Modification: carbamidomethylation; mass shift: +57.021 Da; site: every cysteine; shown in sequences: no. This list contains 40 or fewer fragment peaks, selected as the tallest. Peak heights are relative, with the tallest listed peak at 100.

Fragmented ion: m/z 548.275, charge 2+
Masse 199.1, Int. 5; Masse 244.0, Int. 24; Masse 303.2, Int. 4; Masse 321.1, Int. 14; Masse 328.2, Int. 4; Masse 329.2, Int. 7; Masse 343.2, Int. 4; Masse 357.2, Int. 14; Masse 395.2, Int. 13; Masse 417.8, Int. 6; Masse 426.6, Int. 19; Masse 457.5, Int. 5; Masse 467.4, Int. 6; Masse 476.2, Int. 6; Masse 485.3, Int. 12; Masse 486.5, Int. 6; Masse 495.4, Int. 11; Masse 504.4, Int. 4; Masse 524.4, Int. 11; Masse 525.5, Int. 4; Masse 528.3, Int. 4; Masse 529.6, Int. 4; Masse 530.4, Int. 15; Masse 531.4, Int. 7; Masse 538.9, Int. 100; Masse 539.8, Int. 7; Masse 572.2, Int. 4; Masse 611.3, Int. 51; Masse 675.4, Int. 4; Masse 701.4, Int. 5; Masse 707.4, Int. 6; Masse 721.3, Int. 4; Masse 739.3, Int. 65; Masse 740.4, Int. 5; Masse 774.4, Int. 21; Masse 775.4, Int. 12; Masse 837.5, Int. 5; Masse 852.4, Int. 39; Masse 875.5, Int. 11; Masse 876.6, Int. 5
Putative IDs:
1. SGVIQSEGYR, almost certain
Modified residues: none; Monoisotopic mass: 1094.5356 Da; Cleavages seen: 5 of 9; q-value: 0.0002; Protein: Hut operon positive regulatory protein (hutP, P10943); Precursor neutral mass: 1094.535 Da; Order not fixed by the main ion series: S1-V3, G8-R10
Fragment matches: [(244.0, "b3"), (321.1, "y2-17"), (329.2, "a4"), (357.2, "b4"), (395.2, "y3"), (426.6, "y7^2"), (485.3, "b5"), (524.4, "y4"), (525.5, "y4 13C"), (538.9, "p-18^2"), (572.2, "b6"), (611.3, "y5"), (701.4, "b7"), (721.3, "y6-18"), (739.3, "y6"), (852.4, "y7")]

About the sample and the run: The analysed material came from Bacillus subtilis subsp. subtilis str. 168. Sample conditions: strain: 168 trp+; material: cells; extract: trypsin digest; method: LTQ Orbitrap Elite, CID. Enzyme used for proteolysis: trypsin. Fragment ions were generated by CID. Expect fragment mass errors of up to 0.5 m/z.